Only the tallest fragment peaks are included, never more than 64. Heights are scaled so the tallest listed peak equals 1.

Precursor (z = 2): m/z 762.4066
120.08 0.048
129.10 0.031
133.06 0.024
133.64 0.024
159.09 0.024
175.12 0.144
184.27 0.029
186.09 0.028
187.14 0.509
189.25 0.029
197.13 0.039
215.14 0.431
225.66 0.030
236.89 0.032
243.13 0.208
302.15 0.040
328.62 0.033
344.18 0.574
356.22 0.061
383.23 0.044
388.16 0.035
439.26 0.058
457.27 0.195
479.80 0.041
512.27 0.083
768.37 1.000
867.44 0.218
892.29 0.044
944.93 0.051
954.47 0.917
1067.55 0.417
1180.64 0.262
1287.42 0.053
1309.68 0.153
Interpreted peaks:
  120.08 Imm-F
  175.12 y1
  187.14 a2
  197.13 b2-18
  215.14 b2
  243.13 int LE
  302.15 int PGF
  344.18 b3
  356.22 int LEL
  439.26 b4-18
  457.27 b4
  768.37 y6
  867.44 y7
  954.47 y8
  1067.55 y9
  1180.64 y10
  1309.68 y11
Suggested sequence: TLELISVPGFYER 0.99
Modified residues: none
Elemental formula: C71H110N16O21
Precursor mass error: -2.9 ppm
Matched intensity: 89%
Backbone bonds with an ion: 7 of 12
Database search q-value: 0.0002
Protein match: Glutamate-1-semialdehyde 2,1-aminomutase (hemL, A0A2K8U3L3)
Location: 311-323
Protein's organism: Candidatus Thiodictyon
Measured neutral mass: 1522.799 Da

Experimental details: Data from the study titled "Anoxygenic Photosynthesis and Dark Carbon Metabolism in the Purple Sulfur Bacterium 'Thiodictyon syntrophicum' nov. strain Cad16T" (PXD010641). This one is from Candidatus Thiodictyon syntrophicum str. Cad16. The digesting enzyme was trypsin. Instrument and fragmentation method: Q Exactive, HCD.